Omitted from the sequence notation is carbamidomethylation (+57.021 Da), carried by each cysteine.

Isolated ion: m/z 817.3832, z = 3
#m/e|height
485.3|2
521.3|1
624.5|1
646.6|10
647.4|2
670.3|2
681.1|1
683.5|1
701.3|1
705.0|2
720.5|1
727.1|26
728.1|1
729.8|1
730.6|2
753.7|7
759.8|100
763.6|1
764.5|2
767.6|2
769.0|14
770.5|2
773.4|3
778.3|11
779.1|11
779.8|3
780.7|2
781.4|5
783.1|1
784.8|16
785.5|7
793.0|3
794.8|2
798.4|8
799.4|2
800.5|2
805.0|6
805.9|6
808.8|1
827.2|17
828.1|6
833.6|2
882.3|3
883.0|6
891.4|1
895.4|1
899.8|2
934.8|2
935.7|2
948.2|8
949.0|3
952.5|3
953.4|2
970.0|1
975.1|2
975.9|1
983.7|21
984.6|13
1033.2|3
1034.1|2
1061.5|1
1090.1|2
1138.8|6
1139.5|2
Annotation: 952.5 (y10) | 646.6 (y14²⁺) | 948.2 (y19²⁺) | 983.7 (y20²⁺ +A) | 1138.8 (y23²⁺ +PNV) | 759.8 (y23³⁺) | 485.3 (b5) | 670.3 (b7 +AN) | 827.2 (y17²⁺ or b17²⁺) | 784.8 (p-H3PO4³⁺)
Interpretation: SSPNVANQPPS[Phospho]PGGKGPYTSGTAAK [moderate, 80%]; else SSPNVANQPPSPGGKGPYTS[Phospho]GTAAK [very weak, 5%]
Protein's organism: Mus musculus

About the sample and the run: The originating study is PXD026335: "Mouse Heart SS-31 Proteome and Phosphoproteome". Organism(s): Mus musculus. The digesting enzyme was trypsin. The peptide ions were fragmented by CID. The fragment scans are low resolution (about ±0.5 m/z).